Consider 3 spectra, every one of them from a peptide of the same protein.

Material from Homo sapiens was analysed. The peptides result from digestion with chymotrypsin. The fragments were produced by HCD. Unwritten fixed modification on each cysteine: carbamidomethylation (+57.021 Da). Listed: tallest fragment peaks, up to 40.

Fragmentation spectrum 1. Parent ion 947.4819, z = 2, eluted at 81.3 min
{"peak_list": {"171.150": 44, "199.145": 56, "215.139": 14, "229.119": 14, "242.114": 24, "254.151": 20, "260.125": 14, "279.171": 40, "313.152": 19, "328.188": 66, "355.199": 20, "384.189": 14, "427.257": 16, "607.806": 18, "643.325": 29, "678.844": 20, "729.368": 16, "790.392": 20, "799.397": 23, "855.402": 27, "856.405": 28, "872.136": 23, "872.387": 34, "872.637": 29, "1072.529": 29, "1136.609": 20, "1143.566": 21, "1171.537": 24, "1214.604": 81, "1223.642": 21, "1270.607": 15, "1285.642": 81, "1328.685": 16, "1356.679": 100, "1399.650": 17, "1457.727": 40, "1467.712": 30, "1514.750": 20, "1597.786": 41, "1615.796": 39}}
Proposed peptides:
1. VVEVDESGTRAAAATGTIF [0.99]
Fragment assignments:
279.17	y2
1136.61	y12
1223.64	y13
1467.71	y15
199.15	b2
328.19	b3
427.26	b4
1072.53	b10
1143.57	b11
1214.60	b12
607.81	b12++
1285.64	b13
643.33	b13++
1356.68	b14
678.84	b14++
1457.73	b15
729.37	b15++
1514.75	b16
1615.80	b17
1597.79	b17-H2O
799.40	b17-H2O++
171.15	a2
1328.69	a14
215.14	internal TI
229.12	internal VE
242.11	internal TGT-H2O
260.13	internal TGT

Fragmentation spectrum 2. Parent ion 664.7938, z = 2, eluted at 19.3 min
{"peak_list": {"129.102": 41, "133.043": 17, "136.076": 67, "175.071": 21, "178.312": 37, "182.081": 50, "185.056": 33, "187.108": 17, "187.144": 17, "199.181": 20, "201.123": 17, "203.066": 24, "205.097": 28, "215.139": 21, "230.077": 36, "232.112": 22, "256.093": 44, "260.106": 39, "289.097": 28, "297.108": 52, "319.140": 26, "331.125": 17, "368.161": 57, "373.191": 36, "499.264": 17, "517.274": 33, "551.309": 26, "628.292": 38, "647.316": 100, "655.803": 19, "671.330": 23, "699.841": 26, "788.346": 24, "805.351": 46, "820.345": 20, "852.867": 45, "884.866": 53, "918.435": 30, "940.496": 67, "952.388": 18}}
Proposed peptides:
1. DSAGAM(+15.99)KQINDY [0.99]
Fragment assignments:
182.08	y1
297.11	y2
203.07	b2
331.13	b4
805.35	b8
918.44	b9
185.06	b2-H2O
256.09	b3-H2O
175.07	a2
136.08	imm Y

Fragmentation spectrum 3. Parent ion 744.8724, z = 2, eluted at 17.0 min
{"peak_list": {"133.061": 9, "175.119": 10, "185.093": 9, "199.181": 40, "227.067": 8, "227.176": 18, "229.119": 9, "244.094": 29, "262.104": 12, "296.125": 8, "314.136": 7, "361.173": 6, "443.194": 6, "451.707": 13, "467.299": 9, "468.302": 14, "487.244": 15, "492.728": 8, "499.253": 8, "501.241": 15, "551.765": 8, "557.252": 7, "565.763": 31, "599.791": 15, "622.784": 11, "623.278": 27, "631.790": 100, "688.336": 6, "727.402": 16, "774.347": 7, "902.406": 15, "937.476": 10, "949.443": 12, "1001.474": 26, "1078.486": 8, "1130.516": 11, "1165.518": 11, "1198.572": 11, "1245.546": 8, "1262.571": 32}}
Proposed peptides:
1. ILPSEGKM(+15.99)QQVEN [0.99]
Fragment assignments:
133.06	y1
262.10	y2
361.17	y3
949.44	y8
1078.49	y9
1165.52	y10
1262.57	y11
631.79	y11++
688.34	y12++
227.18	b2
244.09	y2-H2O
1198.57	y11-CH4SO
1245.55	y11-NH3
599.79	y11-CH4SO++
622.78	y11-H2O++
623.28	y11-NH3++
199.18	a2
185.09	internal PS
229.12	internal VE
296.13	internal PSE-H2O
314.14	internal PSE
499.25	internal PSEGK

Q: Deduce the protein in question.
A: Plasma serine protease inhibitor (SERPINA5, P05154).

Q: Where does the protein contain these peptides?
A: DSAGAMKQINDY (164-175), ILPSEGKMQQVEN (268-280), VVEVDESGTRAAAATGTIF (352-370).

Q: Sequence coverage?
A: Out of 406 residues, 44; that is 11%.